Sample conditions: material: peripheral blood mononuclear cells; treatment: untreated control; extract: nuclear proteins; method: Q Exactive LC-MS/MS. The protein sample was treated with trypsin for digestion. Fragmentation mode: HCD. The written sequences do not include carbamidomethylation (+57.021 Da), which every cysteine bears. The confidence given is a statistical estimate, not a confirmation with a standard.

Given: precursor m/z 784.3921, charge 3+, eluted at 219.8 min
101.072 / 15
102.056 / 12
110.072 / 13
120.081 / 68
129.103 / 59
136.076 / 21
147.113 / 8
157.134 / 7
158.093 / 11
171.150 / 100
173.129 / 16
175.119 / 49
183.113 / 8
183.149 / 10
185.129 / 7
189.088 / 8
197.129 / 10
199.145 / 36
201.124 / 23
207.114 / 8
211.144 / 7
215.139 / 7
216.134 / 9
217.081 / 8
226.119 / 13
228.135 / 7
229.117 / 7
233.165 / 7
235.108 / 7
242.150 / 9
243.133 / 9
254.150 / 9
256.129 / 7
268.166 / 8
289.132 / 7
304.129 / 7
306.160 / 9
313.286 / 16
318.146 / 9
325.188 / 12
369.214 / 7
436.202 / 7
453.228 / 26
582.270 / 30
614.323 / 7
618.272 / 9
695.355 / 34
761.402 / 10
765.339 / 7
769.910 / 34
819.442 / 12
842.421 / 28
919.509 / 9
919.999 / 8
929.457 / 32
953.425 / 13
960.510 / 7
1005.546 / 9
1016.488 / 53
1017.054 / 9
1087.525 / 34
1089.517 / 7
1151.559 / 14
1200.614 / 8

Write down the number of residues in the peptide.
21 residues.

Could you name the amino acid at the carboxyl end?
Arginine, symbol R.

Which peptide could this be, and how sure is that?
VVSTFSKDTGELASSFLEFMR
Chance of being right: 99%

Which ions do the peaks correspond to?
171.15: a(2), 120.08: imm(F), 1016.49: y(8), 175.12: y(1), 199.15: b(2), 695.36: y(5), 1087.53: y(9), 929.46: y(7), 582.27: y(4), 842.42: y(6), 453.23: y(3), 1151.56: b(11), 102.06: imm(E), 158.09: y(1)-NH3, 243.13: internal EL, 216.13: internal SK, 306.16: y(2), 268.17: b(3)-H2O, 189.09: internal ST, 207.11: internal FS-CO, 1200.61: y(10), 217.08: internal DT, 215.14: internal EL-CO, 289.13: y(2)-NH3, 185.13: internal LA, 436.20: y(3)-NH3, 157.13: internal LA-CO, 369.21: b(4)-H2O, 235.11: internal FS